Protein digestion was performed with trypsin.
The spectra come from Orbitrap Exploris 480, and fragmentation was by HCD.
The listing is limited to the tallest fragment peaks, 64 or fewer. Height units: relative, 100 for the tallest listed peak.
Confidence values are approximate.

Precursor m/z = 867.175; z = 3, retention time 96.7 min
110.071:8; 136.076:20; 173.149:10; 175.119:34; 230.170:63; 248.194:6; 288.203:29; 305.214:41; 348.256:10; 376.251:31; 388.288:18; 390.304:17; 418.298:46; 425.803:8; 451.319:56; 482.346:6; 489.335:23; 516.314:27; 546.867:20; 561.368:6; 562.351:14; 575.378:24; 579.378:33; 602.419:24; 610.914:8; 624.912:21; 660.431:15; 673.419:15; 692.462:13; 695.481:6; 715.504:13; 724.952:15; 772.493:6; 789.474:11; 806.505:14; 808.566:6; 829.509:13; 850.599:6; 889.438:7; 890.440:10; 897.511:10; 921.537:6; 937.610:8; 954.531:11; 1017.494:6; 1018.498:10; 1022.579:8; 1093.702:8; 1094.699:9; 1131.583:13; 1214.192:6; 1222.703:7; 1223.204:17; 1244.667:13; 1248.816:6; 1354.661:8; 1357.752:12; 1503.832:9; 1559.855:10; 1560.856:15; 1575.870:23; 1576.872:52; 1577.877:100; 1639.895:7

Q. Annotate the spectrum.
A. 451.319 [y1+ +K[+304.2071]], 579.378 [y2+ +Q], 692.462 [y3+ +L], 806.505 [y4+ +N], 921.537 [y5+ +D], 1022.579 [y6+ +T], 418.298 [b1+ +[+304.2071]-I], 850.599 [b2+ +K[+304.2071]], 425.803 [b2++], 482.346 [b3++ +L], 546.867 [b4++ +E], 575.378 [b5++ +G], 1248.816 [b6+ +V], 624.912 [b6++], 660.431 [b7++ +A], 724.952 [b8++ +E], 789.474 [b9++ +E], 897.511 [b11++ +TD], 954.531 [b12++ +N], 561.368 [y2-H2O+], 562.351 [y2-NH3+], 390.304 [a1+], 305.214 [intact tag]

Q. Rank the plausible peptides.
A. [+304.2071]-IK[+304.2071]LEGVAEETDNLQK[+304.2071] (prob. 99%)
Probable second peptide in the scan: [+304.2071]-ALLIQGSNDVEIR (2+, m/z 866.50): 175.119 [y1+], 288.203 [y2+], 489.335 [b2+], 516.314 [y4+], 602.419 [b3+], 715.504 [b4+], 889.438 [y8+], 1017.494 [y9+]